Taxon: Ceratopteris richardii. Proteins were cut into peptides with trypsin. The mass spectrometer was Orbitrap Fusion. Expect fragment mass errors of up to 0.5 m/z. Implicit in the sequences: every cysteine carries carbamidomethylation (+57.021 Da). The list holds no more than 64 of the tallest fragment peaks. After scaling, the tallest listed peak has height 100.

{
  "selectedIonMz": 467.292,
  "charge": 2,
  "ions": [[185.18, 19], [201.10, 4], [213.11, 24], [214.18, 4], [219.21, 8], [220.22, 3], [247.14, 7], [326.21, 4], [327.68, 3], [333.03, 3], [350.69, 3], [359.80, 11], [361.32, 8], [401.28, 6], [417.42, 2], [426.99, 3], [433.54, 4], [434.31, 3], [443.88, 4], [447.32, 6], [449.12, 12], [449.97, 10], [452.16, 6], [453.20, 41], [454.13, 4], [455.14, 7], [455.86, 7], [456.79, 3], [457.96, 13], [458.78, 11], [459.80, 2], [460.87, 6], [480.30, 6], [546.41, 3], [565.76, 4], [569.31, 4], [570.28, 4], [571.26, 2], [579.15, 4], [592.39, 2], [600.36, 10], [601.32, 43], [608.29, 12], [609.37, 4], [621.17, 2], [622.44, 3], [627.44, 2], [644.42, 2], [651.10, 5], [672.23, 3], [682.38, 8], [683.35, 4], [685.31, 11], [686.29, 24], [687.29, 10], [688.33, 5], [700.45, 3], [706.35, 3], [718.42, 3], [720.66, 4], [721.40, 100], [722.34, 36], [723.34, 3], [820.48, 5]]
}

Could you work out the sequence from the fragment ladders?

Charge 2+ and m/z 467.292 put the neutral mass of the precursor at 932.569 Da.

y series, C-terminal end first, starting from the mass of water plus a proton (19.018):
y ion 333.03: +314.01 = perhaps K/Q + W (order unknown)
y ion 480.30: +147.27 = F
y ion 608.29: +127.99 = K/Q
y ion 721.40: +113.11 = L/I
y ion 820.48: +99.08 = V
The last y ion falls 113.10 short of MH+, which corresponds to L/I

b ladder from the N-terminus, baseline proton = 1.007:
b2 213.11: +212.10 = perhaps D + P, or L/I + V (order unknown)
b3 326.21: +113.10 = L/I
b5 601.32: +275.11 = perhaps C(+57.02) + D, or F + K/Q, or K/Q + M(+15.99) (order unknown)
Delta (MH+ - H2O - last b): 314.25 = perhaps K/Q + W (order unknown)

Together the steps give LVL(K/Q)F<gap 314.01>, with each open stretch written as its mass. Read L as L or I.

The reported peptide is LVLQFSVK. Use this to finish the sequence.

314.01: SVK, 314.195 by calculation
Whole peptide: calculated 932.570 Da, measured 932.569.

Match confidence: 98%
Marked peaks: 185.18 = a2; 213.11 = b2; 326.21 = b3; 333.03 = y3; 361.32 = y6++; 480.30 = y4; 601.32 = b5; 608.29 = y5; 609.37 = y5 M+1; 721.40 = y6; 722.34 = y6 M+1; 820.48 = y7